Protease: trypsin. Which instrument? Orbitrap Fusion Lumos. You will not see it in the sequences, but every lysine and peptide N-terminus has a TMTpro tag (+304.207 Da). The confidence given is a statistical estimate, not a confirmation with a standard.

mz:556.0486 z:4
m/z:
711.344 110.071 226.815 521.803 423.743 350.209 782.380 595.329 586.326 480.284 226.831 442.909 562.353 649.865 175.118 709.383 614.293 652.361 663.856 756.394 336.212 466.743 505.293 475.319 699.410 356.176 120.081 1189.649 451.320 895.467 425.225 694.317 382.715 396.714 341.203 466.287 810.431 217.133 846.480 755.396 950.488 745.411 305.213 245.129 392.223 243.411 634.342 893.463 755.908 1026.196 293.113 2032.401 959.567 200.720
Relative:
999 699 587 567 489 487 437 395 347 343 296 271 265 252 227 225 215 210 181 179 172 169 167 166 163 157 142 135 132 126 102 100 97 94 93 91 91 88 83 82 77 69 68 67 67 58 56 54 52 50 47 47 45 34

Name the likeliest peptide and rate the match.
GISHFITEHIAPFYER (prob. 0.99)

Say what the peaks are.
175.12 → y_1
614.29 → y_4
711.34 → y_5
356.18 → y_5^2
782.38 → y_6
895.47 → y_7
475.32 → b_2
562.35 → b_3
699.41 → b_4
350.21 → b_4^2
846.48 → b_5
423.74 → b_5^2
959.57 → b_6
480.28 → b_6^2
1189.65 → b_8
595.33 → b_8^2
663.86 → b_9^2
442.91 → b_9^3
694.32 → y_5-17
341.20 → b_4-18^2
521.80 → b_7-18^2
586.33 → b_8-18^2
217.13 → internal-PF-28
245.13 → internal-PF
293.11 → internal-YE
110.07 → H immonium
120.08 → F immonium
305.21 → tag ion

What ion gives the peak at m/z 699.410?
You are looking at b_4 at m/z 699.410, which corresponds to the first 4 residues (GISH), charge 1+.

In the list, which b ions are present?
b2, b3, b4, b5, b6, b8 and b9.

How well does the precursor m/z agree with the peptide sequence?
The m/z should be 556.0486 in theory, so the error is 0.0 ppm.

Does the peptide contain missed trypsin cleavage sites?
It has none.